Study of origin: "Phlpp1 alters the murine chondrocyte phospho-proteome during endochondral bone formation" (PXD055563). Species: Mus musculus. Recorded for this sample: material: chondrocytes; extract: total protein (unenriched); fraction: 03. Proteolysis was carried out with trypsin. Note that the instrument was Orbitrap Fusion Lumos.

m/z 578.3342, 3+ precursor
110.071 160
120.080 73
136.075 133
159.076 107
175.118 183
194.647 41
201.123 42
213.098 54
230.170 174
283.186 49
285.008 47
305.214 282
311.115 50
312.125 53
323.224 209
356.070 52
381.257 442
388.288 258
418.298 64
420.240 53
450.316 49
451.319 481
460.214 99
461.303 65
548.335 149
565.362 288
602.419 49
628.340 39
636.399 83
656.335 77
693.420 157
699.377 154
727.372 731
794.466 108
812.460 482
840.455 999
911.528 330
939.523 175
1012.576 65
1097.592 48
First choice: [Acetyl]-SSSRPVALVTGANK[TMTpro]
Conf.: 99%
Competing matches: nothing close
Modifications: acetylation on the N-terminus and a TMTpro tag on K14; Formula: C68[13C]7H130N20[15N]2O24; Calculated mass: 1731.9804 Da; Intensity explained: 68%; Cleavages seen: 9 of 13; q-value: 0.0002; Protein: Carbonyl reductase [NADPH] 1 (Cbr1, P48758); Position in protein: 2-15; Precursor neutral mass: 1731.981 Da; Residues the ladder does not order: S1-R4, P5-V6
Fragment matches: 840.455 b8, 727.372 b7, 812.460 a8, 451.319 y1, 911.528 a9, 565.362 y2, 305.214 intact tag, 939.523 b9, 693.420 y4, 699.377 a7, 548.335 y2-NH3, 794.466 y5, 159.076 internal TG, 460.214 b4, 636.399 y3, 656.335 b6, 283.186 y2++, 1097.592 b11, 201.123 internal VT, 628.340 a6